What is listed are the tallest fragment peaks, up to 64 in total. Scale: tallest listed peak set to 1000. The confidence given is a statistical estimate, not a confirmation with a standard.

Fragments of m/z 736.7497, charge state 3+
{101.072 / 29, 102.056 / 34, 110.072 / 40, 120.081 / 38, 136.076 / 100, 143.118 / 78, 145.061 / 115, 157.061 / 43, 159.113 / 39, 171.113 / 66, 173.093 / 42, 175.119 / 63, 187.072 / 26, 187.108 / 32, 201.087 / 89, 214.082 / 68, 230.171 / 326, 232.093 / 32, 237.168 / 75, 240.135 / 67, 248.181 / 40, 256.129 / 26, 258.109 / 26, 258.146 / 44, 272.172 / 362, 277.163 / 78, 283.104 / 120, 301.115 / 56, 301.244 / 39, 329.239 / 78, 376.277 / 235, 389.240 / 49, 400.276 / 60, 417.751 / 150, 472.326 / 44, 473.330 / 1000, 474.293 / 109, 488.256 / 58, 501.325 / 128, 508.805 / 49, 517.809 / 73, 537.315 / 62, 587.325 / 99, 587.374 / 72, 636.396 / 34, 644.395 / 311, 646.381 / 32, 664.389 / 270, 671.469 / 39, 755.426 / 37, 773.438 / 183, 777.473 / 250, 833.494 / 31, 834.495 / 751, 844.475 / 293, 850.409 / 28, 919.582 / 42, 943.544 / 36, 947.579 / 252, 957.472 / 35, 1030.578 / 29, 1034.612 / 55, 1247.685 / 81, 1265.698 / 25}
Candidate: (tmt)-VATYLGISGSSVAEGNPK(tmt), probability 99%
Mods: a TMT 6/10/11-plex tag on the N-terminus and a TMT 6/10/11-plex tag on K18 | Molecular formula: C92[13C]8H164N22[15N]2O31 | Theoretical neutral mass: 2207.2203 Da | Precursor error: +3.1 ppm | Matched intensity: 79% | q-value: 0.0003 | Precursor neutral mass: 2207.227 Da | Order not shown by the fragments: G9-S10
Fragment ions:
ion	m/z
y1	376.28
y2	473.33
y2++	237.17
y3	587.37
y4	644.40
y5	773.44
y6	844.48
y7	943.54
y8	1030.58
b1	329.24
b2	400.28
b3	501.33
b4	664.39
b5	777.47
b6	834.50
b7	947.58
b8	1034.61
b11	1265.70
y5-H2O	755.43
b4-H2O	646.38
b11-H2O	1247.69
a1	301.24
a4	636.40
a7	919.58
internal-LG-CO	143.12
internal-SG	145.06
internal-SV-CO	159.11
internal-LG	171.11
internal-AT	173.09
internal-EG	187.07
internal-SV	187.11
internal-AE	201.09
internal-SGS-H2O	214.08
internal-SGS	232.09
internal-GIS-H2O	240.14
internal-AEG	258.11
internal-GIS	258.15
internal-EGN-H2O	283.10
internal-EGN	301.12
imm E	102.06
imm Y	136.08
intact tag	230.17

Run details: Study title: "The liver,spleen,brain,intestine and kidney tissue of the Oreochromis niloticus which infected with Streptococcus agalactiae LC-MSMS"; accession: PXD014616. Sample source (organism): Oreochromis niloticus niloticus. Experimental condition: fraction: 5. The proteins underwent trypsin digestion. Peptides were fragmented with HCD and the spectra were recorded on Q Exactive.